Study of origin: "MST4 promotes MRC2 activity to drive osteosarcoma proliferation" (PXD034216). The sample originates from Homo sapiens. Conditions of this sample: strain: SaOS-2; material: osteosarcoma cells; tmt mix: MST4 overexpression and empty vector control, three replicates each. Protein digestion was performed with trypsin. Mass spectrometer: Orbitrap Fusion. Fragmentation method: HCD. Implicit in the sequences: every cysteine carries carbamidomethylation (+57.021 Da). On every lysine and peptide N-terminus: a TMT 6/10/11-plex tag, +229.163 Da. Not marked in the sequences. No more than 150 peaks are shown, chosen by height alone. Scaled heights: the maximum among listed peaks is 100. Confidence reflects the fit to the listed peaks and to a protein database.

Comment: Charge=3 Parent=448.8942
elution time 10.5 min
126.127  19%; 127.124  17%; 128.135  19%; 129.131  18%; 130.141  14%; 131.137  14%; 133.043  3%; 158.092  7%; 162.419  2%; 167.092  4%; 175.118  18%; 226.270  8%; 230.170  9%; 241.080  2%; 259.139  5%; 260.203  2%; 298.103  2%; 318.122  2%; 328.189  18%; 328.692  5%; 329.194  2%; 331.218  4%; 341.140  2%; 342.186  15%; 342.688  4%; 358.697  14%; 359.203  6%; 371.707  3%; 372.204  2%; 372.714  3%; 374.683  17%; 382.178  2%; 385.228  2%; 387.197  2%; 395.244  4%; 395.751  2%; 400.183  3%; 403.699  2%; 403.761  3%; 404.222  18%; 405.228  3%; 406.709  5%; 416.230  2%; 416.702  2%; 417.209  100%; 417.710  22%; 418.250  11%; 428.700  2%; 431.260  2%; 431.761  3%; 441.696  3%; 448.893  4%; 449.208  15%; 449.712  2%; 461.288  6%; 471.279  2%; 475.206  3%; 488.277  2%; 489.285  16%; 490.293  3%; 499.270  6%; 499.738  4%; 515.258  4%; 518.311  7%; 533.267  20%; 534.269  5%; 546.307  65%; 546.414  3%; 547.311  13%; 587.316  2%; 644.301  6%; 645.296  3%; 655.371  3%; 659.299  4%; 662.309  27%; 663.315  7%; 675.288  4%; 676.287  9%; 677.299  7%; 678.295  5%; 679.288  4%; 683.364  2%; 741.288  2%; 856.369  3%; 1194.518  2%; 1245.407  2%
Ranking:
* TSAGHEEGATR - almost certain, 99%
Calculated monoisotopic mass: 1343.6632 Da
Error: -1.8 ppm
Species: Homo sapiens
Interpreted peaks:
m/z 126.127: reporter ion
m/z 127.124: reporter ion
m/z 128.135: reporter ion
m/z 129.131: reporter ion
m/z 130.141: reporter ion
m/z 131.137: reporter ion
m/z 158.092: y1-NH3+
m/z 175.118: y1+
m/z 230.170: cleaved tag
m/z 259.139: y2-NH3+
m/z 329.194: y3-H2O+
m/z 331.218: b1+
m/z 342.186: b5++
m/z 342.688: b5++ 13C
m/z 387.197: y4-NH3+
m/z 400.183: y7++
m/z 404.222: y4+
m/z 405.228: y4+ 13C
m/z 406.709: b6++
m/z 418.250: b2+
m/z 428.700: y8++
m/z 448.893: precursor+++
m/z 461.288: a3+
m/z 471.279: b3-H2O+
m/z 489.285: b3+
m/z 499.738: b8++
m/z 515.258: y5-H2O+
m/z 518.311: a4+
m/z 533.267: y5+
m/z 534.269: y5+ 13C
m/z 546.307: b4+
m/z 547.311: b4+ 13C
m/z 644.301: y6-H2O+
m/z 655.371: a5+
m/z 662.309: y6+
m/z 663.315: y6+ 13C
m/z 683.364: b5+